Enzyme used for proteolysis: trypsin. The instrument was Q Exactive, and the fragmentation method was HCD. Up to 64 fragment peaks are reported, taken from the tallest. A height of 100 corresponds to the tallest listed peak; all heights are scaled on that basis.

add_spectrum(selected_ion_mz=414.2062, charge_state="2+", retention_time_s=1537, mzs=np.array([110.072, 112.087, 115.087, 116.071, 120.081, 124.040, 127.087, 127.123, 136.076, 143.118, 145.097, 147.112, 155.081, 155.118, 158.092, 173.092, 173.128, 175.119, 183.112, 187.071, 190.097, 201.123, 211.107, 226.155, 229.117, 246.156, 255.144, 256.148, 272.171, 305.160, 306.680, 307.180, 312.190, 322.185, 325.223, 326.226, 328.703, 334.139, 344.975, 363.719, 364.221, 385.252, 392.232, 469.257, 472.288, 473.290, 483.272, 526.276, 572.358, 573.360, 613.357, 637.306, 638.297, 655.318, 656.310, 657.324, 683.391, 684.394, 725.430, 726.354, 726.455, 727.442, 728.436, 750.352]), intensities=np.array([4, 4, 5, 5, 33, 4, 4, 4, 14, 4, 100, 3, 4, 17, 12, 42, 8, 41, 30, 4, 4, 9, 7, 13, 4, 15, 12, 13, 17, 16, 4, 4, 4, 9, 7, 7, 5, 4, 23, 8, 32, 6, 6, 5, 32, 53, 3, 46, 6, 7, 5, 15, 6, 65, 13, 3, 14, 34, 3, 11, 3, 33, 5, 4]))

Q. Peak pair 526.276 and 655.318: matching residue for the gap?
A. A residue mass of 129.043, that of glutamate (E), matches the observed gap of 129.042.

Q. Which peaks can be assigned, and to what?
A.
mz,ion
175.119,y1
322.185,y2
469.257,y3
526.276,y4
655.318,y5
726.354,y6
173.092,b2
158.092,y1-17
305.160,y2-17
637.306,y5-18
638.297,y5-17
155.081,b2-18
145.097,a2
187.071,int(EG)
334.139,int(EGF)
112.087,imm(R-17)
120.081,imm(F)

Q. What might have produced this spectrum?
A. TAEGFFR
Match probability: 0.99
Other contenders: none in contention

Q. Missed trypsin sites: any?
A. None were missed.